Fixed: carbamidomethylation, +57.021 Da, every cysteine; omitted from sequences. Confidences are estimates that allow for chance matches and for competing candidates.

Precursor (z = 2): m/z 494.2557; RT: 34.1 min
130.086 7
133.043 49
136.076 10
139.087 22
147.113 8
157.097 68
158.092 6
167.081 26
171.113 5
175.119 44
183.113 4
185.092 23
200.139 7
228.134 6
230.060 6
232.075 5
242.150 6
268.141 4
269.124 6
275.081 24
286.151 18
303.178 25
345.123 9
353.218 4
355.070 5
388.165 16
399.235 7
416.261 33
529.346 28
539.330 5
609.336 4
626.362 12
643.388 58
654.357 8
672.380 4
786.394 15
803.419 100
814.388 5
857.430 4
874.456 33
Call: (+42.01)-AACNLLQR
Estimated confidence: high
PTMs: acetylation on the N-terminus
Chemical formula: C40H70N14O13S
Theoretical neutral mass: 986.4967 Da
Error: +0.1 ppm
Intensity explained: 85%
Bond coverage: 7 of 7
Protein: ATP-dependent 6-phosphofructokinase, platelet type (PFKP, Q01813)
Position in protein: 110-117
Protein's organism: Homo sapiens
Precursor neutral mass: 986.497 Da
Ion assignments: 133.04 [C(cam) immonium], 157.10 [a(2)], 158.09 [y(1)-NH3], 167.08 [b(2)-H2O], 175.12 [y(1)], 185.09 [b(2)], 200.14 [int NL-CO], 228.13 [int NL], 232.08 [int AC], 242.15 [int LQ], 275.08 [int CN], 286.15 [y(2)-NH3], 303.18 [y(2)], 345.12 [b(3)], 388.17 [int CNL], 399.24 [y(3)-NH3], 416.26 [y(3)], 529.35 [y(4)], 626.36 [y(5)-NH3], 643.39 [y(5)], 786.39 [y(6)-NH3], 803.42 [y(6)], 857.43 [y(7)-NH3], 874.46 [y(7)]

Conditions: Organism(s): Homo sapiens. Sample details: clinical group: histologically normal; time: fetal; material: heart; extract: SDS-PAGE gel protein fractionation; method: gel fractionation, LTQ Orbitrap Velos; fraction: 11. Enzymatic digestion was performed using trypsin. How were the ions fragmented? By HCD.